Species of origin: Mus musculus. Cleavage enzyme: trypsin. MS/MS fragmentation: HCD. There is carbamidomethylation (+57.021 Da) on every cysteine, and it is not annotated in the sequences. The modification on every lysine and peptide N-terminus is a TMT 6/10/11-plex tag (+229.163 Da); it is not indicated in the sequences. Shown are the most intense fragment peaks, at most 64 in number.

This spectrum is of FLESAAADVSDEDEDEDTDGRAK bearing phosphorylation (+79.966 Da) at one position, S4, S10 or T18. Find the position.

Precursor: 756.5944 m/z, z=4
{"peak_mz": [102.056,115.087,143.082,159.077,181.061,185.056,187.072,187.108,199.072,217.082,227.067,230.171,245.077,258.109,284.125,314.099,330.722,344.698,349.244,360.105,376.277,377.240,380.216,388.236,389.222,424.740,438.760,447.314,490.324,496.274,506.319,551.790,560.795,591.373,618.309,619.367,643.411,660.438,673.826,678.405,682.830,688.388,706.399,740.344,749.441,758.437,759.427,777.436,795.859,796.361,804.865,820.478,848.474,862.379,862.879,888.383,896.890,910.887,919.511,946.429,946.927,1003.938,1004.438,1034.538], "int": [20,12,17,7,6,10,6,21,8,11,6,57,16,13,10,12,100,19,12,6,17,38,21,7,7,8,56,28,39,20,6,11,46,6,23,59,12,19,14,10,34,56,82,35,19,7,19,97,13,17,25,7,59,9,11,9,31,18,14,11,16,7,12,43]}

The ions b4 at 706.399, b5 at 777.436 and b6 at 848.474 fit S10 and not S4. There is a fit between y6++ at 438.760, y8++ at 560.795 and y11++ at 740.344 and S10, and none between y6++ at 438.760, y8++ at 560.795 and y11++ at 740.344 and T18. S10 carries the modification: FLESAAADVS(+79.97)DEDEDEDTDGRAK.

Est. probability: 99%
Fragment assignments:
| m/z | ion |
|---|---|
| 102.056 | imm(E) |
| 115.087 | internal AA-CO |
| 143.082 | internal AA |
| 159.077 | internal SA |
| 187.072 | internal AD |
| 199.072 | internal ES-H2O |
| 217.082 | internal ES |
| 227.067 | internal DE-H2O |
| 230.171 | tag ion |
| 245.077 | internal DE |
| 258.109 | internal AAD |
| 330.722 | y4++ |
| 349.244 | a1 |
| 360.105 | internal DED |
| 376.277 | y1 |
| 377.240 | b1 |
| 388.236 | y5++ |
| 438.760 | y6++ |
| 447.314 | y2 |
| 490.324 | b2 |
| 496.274 | y7++ |
| 551.790 | y8-H2O++ |
| 560.795 | y8++ |
| 591.373 | a3 |
| 618.309 | y9++ |
| 619.367 | b3 |
| 643.411 | y4-NH3 |
| 660.438 | y4 |
| 673.826 | y10-H2O++ |
| 678.405 | a4 |
| 682.830 | y10++ |
| 688.388 | b4-H2O |
| 706.399 | b4 |
| 740.344 | y11++ |
| 749.441 | a5 |
| 758.437 | y5-NH3 |
| 759.427 | b5-H2O |
| 777.436 | b5 |
| 795.859 | y12-H2O++ |
| 796.361 | y12-H2O++ M+1 |
| 804.865 | y12++ |
| 820.478 | a6 |
| 848.474 | b6 |
| 862.379 | y13++ |
| 862.879 | y13++ M+1 |
| 896.890 | y14-H3PO4++ |
| 919.511 | b7 |
| 946.429 | y15-H3PO4++ |
| 946.927 | y15-H3PO4++ M+1 |
| 1003.938 | y16-H3PO4++ |
| 1004.438 | y16-H3PO4++ M+1 |
| 1034.538 | b8 |